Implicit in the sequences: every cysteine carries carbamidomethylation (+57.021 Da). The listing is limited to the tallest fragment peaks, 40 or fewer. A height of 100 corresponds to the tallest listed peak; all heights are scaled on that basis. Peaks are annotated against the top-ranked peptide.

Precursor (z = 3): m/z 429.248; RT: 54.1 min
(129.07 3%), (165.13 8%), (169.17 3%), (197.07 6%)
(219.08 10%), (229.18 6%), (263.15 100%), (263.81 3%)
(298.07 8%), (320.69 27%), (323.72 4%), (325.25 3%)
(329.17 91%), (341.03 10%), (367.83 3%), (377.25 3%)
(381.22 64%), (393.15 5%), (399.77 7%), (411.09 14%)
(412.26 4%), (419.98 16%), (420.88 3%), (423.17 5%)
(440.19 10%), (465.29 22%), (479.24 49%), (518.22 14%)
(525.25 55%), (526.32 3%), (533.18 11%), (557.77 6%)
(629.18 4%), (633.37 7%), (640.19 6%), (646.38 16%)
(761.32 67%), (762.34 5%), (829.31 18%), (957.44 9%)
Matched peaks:
- 263.15: y5++
- 329.17: y3
- 761.32: b7
- 381.22: b7++
- 525.25: y5
- 479.24: b9++
- 320.69: y6++
- 646.38: b6
- 411.09: y4-NH3
- 533.18: b5
- 957.44: b9
- 165.13: y3++
- 640.19: y6
- 762.34: b7 iso1
- 423.17: prec-H2O+++
- 412.26: y4-NH3 iso1
- 323.72: b6++
- 377.25: y7++
- 526.32: y5 iso1
Possible identities:
- KYGLALDPVPGR | 0.90
Modified residues: none
Matched intensity: 76%
Bond coverage: 4 of 11
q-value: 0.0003
Source protein: Protein bassoon (Bsn, O88778)
Position in protein: 1686-1697

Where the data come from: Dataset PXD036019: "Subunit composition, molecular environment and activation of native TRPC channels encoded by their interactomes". The study covers Mus musculus and Rattus norvegicus. Experimental condition: material: brain plasma membrane-enriched fraction; extract: solubilised in ComplexioLyte CL-91. Proteolysis was carried out with trypsin. Fragments were measured at unit resolution, so match them within 0.5 m/z.